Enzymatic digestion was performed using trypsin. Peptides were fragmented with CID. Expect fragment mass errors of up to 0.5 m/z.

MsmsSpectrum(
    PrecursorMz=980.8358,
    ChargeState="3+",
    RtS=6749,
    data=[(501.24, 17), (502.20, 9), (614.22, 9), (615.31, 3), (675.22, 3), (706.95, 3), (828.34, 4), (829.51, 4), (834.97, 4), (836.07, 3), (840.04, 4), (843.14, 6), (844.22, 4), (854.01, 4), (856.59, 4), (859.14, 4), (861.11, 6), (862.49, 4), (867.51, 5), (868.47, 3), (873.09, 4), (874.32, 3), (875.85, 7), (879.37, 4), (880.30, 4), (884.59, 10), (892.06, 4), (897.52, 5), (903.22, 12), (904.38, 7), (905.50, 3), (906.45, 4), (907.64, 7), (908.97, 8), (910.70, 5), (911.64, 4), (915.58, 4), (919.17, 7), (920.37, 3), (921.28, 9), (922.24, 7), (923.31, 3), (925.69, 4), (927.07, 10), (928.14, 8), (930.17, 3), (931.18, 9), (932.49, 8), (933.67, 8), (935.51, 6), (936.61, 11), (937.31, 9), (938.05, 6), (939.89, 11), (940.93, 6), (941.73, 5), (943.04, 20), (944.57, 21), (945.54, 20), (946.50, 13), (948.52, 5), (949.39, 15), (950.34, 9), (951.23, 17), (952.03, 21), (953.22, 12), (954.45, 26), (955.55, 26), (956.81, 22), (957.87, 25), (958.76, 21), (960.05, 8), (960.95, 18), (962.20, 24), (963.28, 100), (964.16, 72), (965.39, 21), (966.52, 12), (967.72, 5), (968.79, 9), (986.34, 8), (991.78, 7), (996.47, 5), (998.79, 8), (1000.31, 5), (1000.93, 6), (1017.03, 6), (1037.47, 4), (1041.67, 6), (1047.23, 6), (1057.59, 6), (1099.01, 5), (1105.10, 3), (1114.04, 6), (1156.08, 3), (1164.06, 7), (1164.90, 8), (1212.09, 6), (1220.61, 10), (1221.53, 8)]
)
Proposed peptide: DLLLEMLTQTYATANDFGSEILPSAVK
Confidence in the match: 90%
Modifications: none | Elemental formula: C131H210N30O44S | Monoisotopic mass: 2939.4838 Da | Mass error: +0.6 ppm | Cleavages seen: 4 of 26 | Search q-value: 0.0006 | Measured neutral mass: 2939.486 Da | Residues the ladder does not order: D1-Q9, T10-S19, E20-I21, P23-K27
Peak annotations:
mz,ion
962.20,b17-H2O++
501.24,y5+
1220.61,b22++
614.22,y6+
1057.59,b9+
856.59,y8+
615.31,y6+ 13C